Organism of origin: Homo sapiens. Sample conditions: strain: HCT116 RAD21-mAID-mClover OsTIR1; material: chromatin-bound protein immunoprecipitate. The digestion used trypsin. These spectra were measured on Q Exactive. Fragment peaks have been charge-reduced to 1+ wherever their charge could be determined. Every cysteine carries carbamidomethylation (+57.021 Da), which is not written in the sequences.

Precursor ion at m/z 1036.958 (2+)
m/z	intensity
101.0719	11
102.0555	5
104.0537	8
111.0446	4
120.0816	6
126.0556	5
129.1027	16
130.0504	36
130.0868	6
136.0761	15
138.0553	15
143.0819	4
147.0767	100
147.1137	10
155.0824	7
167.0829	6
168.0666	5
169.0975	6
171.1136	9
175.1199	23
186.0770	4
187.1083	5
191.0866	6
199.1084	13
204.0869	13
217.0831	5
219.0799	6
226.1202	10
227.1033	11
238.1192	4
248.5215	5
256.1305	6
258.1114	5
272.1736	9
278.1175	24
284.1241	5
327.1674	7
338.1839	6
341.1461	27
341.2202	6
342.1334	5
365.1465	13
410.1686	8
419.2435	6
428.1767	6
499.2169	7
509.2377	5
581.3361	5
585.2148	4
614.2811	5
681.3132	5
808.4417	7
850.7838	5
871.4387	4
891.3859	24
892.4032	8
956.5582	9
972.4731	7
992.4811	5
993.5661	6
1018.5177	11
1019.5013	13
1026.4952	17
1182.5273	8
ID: GDPTGAGPEASLEPGADSVSMQ (90%)
PTMs: none | Calculated monoisotopic mass: 2071.9004 Da | Explained intensity: 46% | Bond coverage: 6 of 21 | Source protein: RNA-binding protein 10 (RBM10, P98175) | Position in protein: 473-494 | Organism: Homo sapiens | Neutral mass: 2071.901 Da | Order taken from the database: G1-G5, G7-E13, P14-V19
Peak assignments: Imm-Q = 101.0719; Imm-E = 102.0555; Imm-M = 104.0537; y1-NH3 = 130.0504; y1 = 147.0767; int. AGP = 226.1202; int. PTG-H2O = 238.1192; int. PTG = 256.1305; y2 = 278.1175; int. GPE = 284.1241; int. PTGA = 327.1674; int. PGAD = 341.1461; y3 = 365.1465; b5-H2O = 410.1686; b5 = 428.1767; b6 = 499.2169; y9 = 891.3859; b13 = 1182.5273